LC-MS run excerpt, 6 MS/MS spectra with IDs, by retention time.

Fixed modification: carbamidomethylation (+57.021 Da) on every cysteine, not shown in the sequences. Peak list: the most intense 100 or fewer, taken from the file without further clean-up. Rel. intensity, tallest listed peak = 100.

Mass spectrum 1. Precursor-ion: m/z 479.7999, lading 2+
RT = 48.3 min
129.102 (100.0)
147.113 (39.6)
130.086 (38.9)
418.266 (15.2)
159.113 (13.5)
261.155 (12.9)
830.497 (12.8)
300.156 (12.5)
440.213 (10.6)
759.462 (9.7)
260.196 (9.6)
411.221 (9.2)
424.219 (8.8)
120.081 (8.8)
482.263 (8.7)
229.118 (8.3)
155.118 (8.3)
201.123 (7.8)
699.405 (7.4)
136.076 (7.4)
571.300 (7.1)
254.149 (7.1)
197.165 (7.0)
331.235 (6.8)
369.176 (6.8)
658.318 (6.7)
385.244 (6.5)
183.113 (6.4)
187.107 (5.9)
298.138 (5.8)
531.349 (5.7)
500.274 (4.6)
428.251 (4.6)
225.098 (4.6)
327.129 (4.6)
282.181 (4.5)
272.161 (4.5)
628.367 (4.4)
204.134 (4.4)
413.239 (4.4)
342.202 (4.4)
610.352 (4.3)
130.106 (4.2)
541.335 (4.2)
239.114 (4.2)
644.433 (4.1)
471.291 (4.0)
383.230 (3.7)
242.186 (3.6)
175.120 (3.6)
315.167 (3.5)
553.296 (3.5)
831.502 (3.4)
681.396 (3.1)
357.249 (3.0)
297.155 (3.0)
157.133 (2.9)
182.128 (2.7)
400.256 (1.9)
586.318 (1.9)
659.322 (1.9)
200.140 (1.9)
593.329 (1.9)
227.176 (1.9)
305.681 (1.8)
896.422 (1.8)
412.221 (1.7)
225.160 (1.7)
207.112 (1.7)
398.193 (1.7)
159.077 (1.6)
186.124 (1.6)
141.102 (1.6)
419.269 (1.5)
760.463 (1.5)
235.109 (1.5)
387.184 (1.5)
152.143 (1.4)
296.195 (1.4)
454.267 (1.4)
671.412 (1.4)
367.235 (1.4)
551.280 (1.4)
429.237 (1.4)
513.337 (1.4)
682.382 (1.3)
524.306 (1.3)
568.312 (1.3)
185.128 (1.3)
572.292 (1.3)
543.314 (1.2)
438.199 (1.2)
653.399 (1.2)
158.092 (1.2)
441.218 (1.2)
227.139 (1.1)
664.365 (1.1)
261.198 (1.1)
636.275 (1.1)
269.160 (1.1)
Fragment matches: 147.113 y1, 260.196 y2, 331.235 y3, 418.266 y4, 531.349 y5, 644.433 y6, 759.462 y7, 830.497 y8, 200.140 b2, 315.167 b3, 428.251 b4, 541.335 b5, 628.367 b6, 699.405 b7, 129.102 y1-H2O, 130.086 y1-NH3, 242.186 y2-H2O, 400.256 y4-H2O, 201.123 y4-NH3²⁺, 513.337 y5-H2O, 182.128 b2-H2O, 183.113 b2-NH3, 297.155 b3-H2O, 298.138 b3-NH3, 411.221 b4-NH3, 524.306 b5-NH3, 610.352 b6-H2O, 305.681 b6-H2O²⁺, 681.396 b7-H2O, 682.382 b7-NH3, 671.412 a7, 471.291 p-NH3²⁺, 254.149 int(LSA-H2O), 272.161 int(LSA), 300.156 int(ADL), 342.202 int(DLL), 385.244 int(LLSA), 413.239 int(ADLL), 429.237 int(DLLS), 130.106 y1-H2O iso1, 261.198 y2 iso1, 412.221 b4-NH3 iso1, 419.269 y4 iso1, 760.463 y7 iso1, 831.502 y8 iso1
Candidate peptides:
  KADLLSAIK	near certain, 99%
Modified residues: none
Formula: C43H79N11O13
Taxon: Treponema denticola
Order not fixed by the main ion series: none

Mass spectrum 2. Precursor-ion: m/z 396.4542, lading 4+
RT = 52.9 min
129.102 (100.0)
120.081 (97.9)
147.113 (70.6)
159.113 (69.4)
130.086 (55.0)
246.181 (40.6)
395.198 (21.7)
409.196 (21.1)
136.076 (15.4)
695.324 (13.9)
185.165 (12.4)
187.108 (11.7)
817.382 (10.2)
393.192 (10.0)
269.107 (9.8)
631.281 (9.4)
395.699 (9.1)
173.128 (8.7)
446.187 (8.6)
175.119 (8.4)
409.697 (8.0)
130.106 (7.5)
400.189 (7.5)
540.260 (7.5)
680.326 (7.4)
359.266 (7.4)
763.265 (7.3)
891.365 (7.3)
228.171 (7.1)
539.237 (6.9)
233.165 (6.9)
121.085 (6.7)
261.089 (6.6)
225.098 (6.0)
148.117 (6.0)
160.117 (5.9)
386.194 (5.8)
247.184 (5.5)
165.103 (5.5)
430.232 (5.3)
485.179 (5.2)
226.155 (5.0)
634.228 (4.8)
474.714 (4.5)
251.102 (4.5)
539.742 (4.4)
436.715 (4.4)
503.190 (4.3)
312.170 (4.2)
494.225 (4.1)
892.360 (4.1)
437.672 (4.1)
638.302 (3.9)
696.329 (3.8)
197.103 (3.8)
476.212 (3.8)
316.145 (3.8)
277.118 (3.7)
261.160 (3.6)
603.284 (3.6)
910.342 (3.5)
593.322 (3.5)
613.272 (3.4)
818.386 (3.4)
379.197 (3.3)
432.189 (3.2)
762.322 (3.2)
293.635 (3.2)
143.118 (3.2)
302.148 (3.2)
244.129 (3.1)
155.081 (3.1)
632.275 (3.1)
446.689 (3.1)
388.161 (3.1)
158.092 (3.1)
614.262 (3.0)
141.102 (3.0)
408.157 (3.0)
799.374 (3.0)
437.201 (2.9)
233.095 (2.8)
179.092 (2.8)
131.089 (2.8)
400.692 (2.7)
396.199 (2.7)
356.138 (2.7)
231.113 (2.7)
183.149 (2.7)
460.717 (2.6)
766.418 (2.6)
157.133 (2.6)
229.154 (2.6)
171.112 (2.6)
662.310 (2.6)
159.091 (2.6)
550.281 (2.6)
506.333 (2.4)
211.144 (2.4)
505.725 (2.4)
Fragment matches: 147.113 y1, 246.181 y2, 359.266 y3, 506.333 y4, 766.418 y6, 187.108 b2, 430.232 b4, 680.326 b6, 817.382 b7, 409.196 b7²⁺, 474.714 b8²⁺, 539.237 b9²⁺, 129.102 y1-H2O, 130.086 y1-NH3, 228.171 y2-H2O, 229.154 y2-NH3, 662.310 b6-H2O, 799.374 b7-H2O, 400.189 b7-H2O²⁺, 159.113 a2, 197.103 int(SH-CO), 225.098 int(SH), 233.095 int(ME-CO), 233.165 int(FI-CO), 244.129 int(KD), 251.102 int(YS), 261.089 int(ME), 261.160 int(FI), 269.107 int(HM), 277.118 int(EF), 356.138 int(SHM), 388.161 int(YSH), 408.157 int(MEF), 485.179 int(SHME), 494.225 int(KDYS), 503.190 int(DYSH), 120.081 imm. F, 136.076 imm. Y, 121.085 imm. F iso1, 130.106 y1-H2O iso1, 131.089 y1-NH3 iso1, 148.117 y1 iso1, 160.117 a2 iso1, 247.184 y2 iso1, 400.692 b7-H2O²⁺ iso1, 409.697 b7²⁺ iso1, 539.742 b9²⁺ iso1, 818.386 b7 iso1
Candidate peptides:
  SVKDYSHMEFIVK	near certain, 99%
Modified residues: none
Formula: C72H111N17O21S
Taxon: Treponema denticola
Order not fixed by the main ion series: S1-V2, K3-D4, Y5-S6

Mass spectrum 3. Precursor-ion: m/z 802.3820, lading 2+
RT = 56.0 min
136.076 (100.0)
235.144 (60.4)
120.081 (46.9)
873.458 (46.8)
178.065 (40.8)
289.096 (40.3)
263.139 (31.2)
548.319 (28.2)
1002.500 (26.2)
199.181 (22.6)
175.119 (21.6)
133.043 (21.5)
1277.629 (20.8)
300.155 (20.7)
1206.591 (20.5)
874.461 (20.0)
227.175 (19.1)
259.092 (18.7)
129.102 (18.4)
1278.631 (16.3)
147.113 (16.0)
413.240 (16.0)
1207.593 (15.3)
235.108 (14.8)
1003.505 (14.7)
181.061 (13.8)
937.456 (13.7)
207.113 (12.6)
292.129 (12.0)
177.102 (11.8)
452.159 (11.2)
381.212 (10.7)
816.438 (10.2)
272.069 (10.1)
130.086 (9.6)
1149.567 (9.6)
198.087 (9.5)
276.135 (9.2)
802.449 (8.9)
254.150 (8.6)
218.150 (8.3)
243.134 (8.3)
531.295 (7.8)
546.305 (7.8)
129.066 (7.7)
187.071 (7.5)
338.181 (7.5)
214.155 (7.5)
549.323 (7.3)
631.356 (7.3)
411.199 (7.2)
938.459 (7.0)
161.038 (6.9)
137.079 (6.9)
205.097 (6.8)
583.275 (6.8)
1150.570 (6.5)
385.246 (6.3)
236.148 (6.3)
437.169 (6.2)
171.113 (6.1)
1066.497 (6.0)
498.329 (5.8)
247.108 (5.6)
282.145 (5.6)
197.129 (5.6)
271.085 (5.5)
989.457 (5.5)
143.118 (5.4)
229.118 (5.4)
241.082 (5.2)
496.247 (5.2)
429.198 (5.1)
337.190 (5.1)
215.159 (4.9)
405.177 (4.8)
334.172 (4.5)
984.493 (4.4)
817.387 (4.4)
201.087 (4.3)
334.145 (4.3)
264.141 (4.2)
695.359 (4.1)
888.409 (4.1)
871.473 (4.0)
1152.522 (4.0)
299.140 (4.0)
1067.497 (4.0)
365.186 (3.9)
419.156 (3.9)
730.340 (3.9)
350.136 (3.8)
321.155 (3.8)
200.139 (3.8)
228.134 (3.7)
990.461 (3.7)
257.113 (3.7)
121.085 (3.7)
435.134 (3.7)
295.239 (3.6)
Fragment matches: 175.119 y1, 338.181 y2, 548.319 y4, 695.359 y5, 937.456 y8, 1066.497 y9, 263.139 b2, 334.172 b3, 321.155 y2-NH3, 531.295 y4-NH3, 631.356 y5-CH4SO, 816.438 y7-CH4SO, 873.458 y8-CH4SO, 1002.500 y9-CH4SO, 1149.567 y10-CH4SO, 1206.591 y11-CH4SO, 1277.629 y12-CH4SO, 235.144 a2, 276.135 int(AGF), 292.129 int(YAG), 405.177 int(AGFE), 120.081 imm. F, 136.076 imm. Y, 121.085 imm. F iso1, 137.079 imm. Y iso1, 236.148 a2 iso1, 264.141 b2 iso1, 549.323 y4 iso1, 874.461 y8-CH4SO iso1, 938.459 y8 iso1, 1003.505 y9-CH4SO iso1, 1067.497 y9 iso1, 1150.570 y10-CH4SO iso1, 1207.593 y11-CH4SO iso1, 1278.631 y12-CH4SO iso1
Candidate peptides:
  VYAGFEGGQM[Oxidation]PLYR	near certain, 99%
Modified residues: oxidation on M10
Formula: C73H106N18O21S
Taxon: Treponema denticola
Order not fixed by the main ion series: V1-Y2, G4-F5, G7-Q9, P11-L12

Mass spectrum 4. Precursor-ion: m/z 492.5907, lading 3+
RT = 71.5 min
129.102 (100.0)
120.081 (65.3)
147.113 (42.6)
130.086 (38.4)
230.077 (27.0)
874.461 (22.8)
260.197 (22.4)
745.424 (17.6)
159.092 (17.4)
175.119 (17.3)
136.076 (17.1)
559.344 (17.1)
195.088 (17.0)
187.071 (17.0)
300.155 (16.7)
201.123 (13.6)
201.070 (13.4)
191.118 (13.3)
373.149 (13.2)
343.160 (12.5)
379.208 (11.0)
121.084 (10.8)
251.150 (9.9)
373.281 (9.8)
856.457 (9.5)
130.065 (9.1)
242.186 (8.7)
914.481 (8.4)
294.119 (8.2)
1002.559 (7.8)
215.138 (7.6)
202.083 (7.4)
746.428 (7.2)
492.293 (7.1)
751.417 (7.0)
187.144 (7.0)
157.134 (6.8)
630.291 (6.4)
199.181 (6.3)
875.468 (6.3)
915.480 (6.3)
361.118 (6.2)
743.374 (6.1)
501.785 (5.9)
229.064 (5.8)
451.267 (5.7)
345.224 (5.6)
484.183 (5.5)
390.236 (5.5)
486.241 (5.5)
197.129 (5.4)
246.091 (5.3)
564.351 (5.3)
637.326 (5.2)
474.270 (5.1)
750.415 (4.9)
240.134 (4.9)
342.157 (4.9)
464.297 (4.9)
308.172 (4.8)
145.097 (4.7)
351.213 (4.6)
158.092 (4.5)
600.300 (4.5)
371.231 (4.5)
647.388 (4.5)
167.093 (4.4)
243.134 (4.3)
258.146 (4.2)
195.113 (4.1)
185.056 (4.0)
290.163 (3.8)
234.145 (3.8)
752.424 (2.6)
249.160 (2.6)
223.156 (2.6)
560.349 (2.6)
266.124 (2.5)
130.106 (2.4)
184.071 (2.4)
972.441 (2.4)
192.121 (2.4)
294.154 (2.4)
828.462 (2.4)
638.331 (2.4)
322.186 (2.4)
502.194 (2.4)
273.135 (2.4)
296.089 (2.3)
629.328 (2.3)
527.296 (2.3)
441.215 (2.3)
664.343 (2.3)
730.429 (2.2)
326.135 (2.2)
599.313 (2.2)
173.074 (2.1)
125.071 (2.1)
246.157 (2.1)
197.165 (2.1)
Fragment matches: 147.113 y1, 260.197 y2, 373.281 y3, 187.144 y3²⁺, 559.344 y5, 745.424 y6, 874.461 y7, 1002.559 y8, 501.785 y8²⁺, 246.091 b2, 361.118 b3, 129.102 y1-H2O, 130.086 y1-NH3, 242.186 y2-H2O, 856.457 y7-H2O, 664.343 y11-NH3²⁺, 229.064 b2-NH3, 300.155 int(GEL), 343.160 int(NDL), 371.231 int(LKE), 373.149 int(EWG), 502.194 int(EWGE), 159.092 imm. W, 130.106 y1-H2O iso1, 560.349 y5 iso1, 746.428 y6 iso1, 875.468 y7 iso1
Candidate peptides:
  MNDLKEWGELLK	near certain, 99%
Modified residues: none
Formula: C66H106N16O20S
Taxon: Treponema denticola
Order not fixed by the main ion series: M1-N2, G8-E9

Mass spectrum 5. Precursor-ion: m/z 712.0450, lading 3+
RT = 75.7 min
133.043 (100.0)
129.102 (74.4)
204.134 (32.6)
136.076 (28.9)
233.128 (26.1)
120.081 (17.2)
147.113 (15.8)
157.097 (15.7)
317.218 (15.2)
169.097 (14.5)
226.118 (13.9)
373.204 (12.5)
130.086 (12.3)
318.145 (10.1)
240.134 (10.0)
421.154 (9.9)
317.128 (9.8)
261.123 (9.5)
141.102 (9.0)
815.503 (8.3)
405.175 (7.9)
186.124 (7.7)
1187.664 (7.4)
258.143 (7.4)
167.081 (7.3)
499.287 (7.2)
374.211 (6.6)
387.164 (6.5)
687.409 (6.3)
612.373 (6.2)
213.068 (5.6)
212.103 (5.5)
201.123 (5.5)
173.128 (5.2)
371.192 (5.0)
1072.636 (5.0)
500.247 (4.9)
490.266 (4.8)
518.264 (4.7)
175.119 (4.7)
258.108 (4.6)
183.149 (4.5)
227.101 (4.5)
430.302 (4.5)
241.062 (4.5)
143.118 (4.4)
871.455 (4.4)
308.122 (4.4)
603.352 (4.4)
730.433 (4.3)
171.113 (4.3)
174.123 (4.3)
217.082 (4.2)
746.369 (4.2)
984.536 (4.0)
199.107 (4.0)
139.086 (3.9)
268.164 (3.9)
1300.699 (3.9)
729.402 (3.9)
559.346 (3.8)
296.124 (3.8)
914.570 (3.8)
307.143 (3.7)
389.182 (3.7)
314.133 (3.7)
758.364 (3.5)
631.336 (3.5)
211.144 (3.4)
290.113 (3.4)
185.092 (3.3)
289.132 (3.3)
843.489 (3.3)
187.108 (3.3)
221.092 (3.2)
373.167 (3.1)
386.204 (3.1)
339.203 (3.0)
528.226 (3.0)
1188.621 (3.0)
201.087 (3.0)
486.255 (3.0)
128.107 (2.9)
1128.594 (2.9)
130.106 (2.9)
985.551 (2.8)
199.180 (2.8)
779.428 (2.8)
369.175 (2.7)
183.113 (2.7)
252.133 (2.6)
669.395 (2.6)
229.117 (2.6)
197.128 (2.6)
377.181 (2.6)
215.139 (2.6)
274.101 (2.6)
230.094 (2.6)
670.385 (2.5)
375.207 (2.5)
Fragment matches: 147.113 y1, 204.134 y2, 317.218 y3, 430.302 y4, 559.346 y5, 687.409 y6, 815.503 y7, 914.570 y8, 1072.636 y10, 1187.664 y11, 157.097 b2, 317.128 b3, 130.086 y1-NH3, 186.124 y2-H2O, 187.108 y2-NH3, 669.395 y6-H2O, 139.086 b2-H2O, 129.102 a2, 289.132 a3, 240.134 int(GSL-H2O), 258.143 int(GSL), 274.101 int(DSA), 290.113 int(YGS-H2O), 308.122 int(YGS), 318.145 int(PYG), 371.192 int(QEI), 386.204 int(KQE), 405.175 int(PYGS), 421.154 int(CPY), 499.287 int(KQEI), 518.264 int(PYGSL), 133.043 imm. C(cam), 136.076 imm. Y, 130.106 a2 iso1
Candidate peptides:
  GVCPYGSLLDSAVKQEIIGK	near certain, 99%
Modified residues: only the fixed ones
Formula: C94H156N24O30S
Taxon: Treponema denticola
Order not fixed by the main ion series: G1-V2, P4-L9, S11-A12

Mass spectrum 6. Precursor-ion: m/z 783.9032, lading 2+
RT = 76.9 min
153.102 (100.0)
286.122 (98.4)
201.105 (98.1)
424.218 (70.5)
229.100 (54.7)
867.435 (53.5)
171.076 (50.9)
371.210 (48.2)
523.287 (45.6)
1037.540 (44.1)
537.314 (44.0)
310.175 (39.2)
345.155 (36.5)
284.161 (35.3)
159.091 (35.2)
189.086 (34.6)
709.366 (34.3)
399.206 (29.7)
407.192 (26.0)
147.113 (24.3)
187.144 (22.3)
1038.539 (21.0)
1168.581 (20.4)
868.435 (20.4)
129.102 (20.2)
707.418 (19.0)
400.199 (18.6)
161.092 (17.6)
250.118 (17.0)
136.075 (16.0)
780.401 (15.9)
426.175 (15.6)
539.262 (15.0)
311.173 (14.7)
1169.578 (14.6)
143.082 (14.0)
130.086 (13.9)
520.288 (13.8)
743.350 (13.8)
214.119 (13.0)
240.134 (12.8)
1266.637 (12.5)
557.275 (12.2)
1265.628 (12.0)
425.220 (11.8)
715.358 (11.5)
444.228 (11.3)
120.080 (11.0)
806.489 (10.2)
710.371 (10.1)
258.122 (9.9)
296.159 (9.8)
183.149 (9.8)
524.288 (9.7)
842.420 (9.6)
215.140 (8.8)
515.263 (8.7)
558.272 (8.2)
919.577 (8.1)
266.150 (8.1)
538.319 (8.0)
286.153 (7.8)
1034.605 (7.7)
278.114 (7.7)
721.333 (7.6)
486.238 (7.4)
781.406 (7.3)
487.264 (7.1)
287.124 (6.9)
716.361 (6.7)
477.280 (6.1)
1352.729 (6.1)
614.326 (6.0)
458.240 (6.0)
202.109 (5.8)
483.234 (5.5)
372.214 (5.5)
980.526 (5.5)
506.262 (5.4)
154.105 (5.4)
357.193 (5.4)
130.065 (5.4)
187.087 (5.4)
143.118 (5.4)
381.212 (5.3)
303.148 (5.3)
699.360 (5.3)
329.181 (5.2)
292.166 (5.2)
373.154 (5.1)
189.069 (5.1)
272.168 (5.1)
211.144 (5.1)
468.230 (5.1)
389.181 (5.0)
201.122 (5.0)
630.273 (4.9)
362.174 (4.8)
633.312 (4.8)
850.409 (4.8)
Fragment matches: 147.113 y1, 310.175 y2, 424.218 y3, 523.287 y4, 709.366 y5, 780.401 y6, 867.435 y7, 980.526 y8, 1037.540 y9, 1168.581 y10, 1265.628 y11, 189.086 b2, 129.102 y1-H2O, 130.086 y1-NH3, 292.166 y2-H2O, 407.192 y3-NH3, 506.262 y4-NH3, 850.409 y7-NH3, 171.076 b2-H2O, 284.161 b3-H2O, 381.212 b4-H2O, 161.092 a2, 286.122 int(PMG), 329.181 int(GISA), 345.155 int(SAW), 357.193 int(AWV), 399.206 int(LPMG), 400.199 int(WVN), 458.240 int(ISAW), 486.238 int(PMGIS), 557.275 int(PMGISA), 136.075 imm. Y, 159.091 imm. W, 287.124 int(PMG) iso1, 425.220 y3 iso1, 524.288 y4 iso1, 710.371 y5 iso1, 781.406 y6 iso1, 868.435 y7 iso1, 1038.539 y9 iso1, 1169.578 y10 iso1, 1266.637 y11 iso1
Candidate peptides:
  STLPMGISAWVNYK	near certain, 99%
Modified residues: none
Formula: C72H111N17O20S
Taxon: Treponema denticola
Order not fixed by the main ion series: S1-T2
Likely co-fragmented peptide: TLGNFDLVGIPPAPR [z=2] - 215.140 b2, 537.314 y5, 707.418 y7, 806.489 y8, 919.577 y9, 1034.605 y10, 1352.729 y13

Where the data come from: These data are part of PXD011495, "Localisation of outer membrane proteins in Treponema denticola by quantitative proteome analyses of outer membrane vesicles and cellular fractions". In terms of species, the sample is from Treponema denticola ATCC 35405. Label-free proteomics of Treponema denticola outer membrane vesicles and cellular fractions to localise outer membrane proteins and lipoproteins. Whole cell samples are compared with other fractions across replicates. Recorded for this sample: strain: ATCC 35405. Digest: trypsin. Instrument for these spectra: Q Exactive.